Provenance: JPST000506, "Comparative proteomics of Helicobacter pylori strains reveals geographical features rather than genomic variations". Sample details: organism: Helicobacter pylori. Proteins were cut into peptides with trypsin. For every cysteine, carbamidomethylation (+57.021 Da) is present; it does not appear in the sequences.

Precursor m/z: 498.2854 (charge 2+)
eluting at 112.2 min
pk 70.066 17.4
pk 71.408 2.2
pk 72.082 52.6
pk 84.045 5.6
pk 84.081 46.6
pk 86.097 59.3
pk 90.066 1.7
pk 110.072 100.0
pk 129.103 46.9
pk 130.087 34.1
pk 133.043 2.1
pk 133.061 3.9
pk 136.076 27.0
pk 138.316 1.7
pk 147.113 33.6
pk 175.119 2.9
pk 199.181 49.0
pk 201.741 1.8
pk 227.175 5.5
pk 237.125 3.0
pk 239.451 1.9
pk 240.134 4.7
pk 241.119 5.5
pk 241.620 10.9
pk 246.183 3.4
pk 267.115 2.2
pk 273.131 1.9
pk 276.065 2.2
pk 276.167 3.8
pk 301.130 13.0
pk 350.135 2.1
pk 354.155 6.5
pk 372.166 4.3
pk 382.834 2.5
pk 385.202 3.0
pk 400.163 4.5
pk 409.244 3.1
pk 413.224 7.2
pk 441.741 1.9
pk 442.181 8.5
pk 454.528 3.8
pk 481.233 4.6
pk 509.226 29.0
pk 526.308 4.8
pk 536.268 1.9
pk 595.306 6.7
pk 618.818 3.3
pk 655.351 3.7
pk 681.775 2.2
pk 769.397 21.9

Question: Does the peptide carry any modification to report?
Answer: The answer is no.

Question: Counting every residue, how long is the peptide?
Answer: It contains 8 residues.

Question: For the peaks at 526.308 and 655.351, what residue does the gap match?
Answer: Measured gap 129.043 versus residue mass 129.043: a match to glutamate (E).

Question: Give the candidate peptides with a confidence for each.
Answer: LINEIHTR
Match probability: 0.99

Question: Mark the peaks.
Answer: Imm-E-H2O at 84.045, Imm-L/I at 86.097, Imm-H at 110.072, y1 at 175.119, a2 at 199.181, b2 at 227.175, y2 at 276.167, y6++ at 385.202, y3 at 413.224, y7++ at 441.741, y4 at 526.308, y5 at 655.351, y6 at 769.397

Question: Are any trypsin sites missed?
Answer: No missed cleavages.

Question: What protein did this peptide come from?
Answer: Phosphoribosyltransferase (B0X56_04280, A0A2T6SR47, Helicobacter pylori), residues 32 to 39; number of other genes with the same peptide: 27.

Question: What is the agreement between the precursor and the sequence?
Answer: A theoretical m/z of 498.2853 puts the error at +0.3 ppm.

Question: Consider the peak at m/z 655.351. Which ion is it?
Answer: At m/z 655.351: y5, corresponding to the last 5 residues (EIHTR), charge 1+.